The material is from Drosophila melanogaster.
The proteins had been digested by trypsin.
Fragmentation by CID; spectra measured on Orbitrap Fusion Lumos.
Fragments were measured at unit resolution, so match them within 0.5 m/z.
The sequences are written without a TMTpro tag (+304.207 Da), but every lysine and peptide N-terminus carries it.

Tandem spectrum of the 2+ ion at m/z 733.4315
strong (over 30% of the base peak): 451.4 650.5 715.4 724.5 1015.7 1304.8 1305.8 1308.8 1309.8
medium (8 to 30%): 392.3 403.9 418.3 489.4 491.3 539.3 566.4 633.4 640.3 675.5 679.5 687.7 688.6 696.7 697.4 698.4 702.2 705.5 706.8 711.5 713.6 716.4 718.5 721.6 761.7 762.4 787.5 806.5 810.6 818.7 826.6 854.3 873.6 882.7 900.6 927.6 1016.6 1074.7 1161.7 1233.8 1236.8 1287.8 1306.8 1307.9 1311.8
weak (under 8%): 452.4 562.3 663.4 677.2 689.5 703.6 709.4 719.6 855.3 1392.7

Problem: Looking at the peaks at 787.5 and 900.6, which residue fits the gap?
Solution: The spacing comes out at 113.1. That corresponds to leucine or isoleucine (L/I), residue mass 113.1.

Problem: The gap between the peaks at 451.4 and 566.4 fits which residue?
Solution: Gap of 115.0 observed, consistent with residue mass 115.0 for aspartate (D).

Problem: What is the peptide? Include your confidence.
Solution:
  SFTFLDK (prob. 98%)

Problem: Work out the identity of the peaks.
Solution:
| m/z | ion |
|---|---|
| 451.4 | y1 |
| 566.4 | y2 |
| 679.5 | y3 |
| 826.6 | y4 |
| 927.6 | y5 |
| 1074.7 | y6 |
| 392.3 | b1 |
| 539.3 | b2 |
| 640.3 | b3 |
| 787.5 | b4 |
| 900.6 | b5 |
| 1015.7 | b6 |
| 724.5 | precursor-H2O(2+) |
| 452.4 | y1 isotope |
| 1016.6 | b6 isotope |

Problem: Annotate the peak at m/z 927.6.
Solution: Peak at m/z 927.6, assigned y5: the last 5 residues (TFLDK), charge 1+.

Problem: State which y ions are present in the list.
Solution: y1, y2, y3, y4, y5 and y6.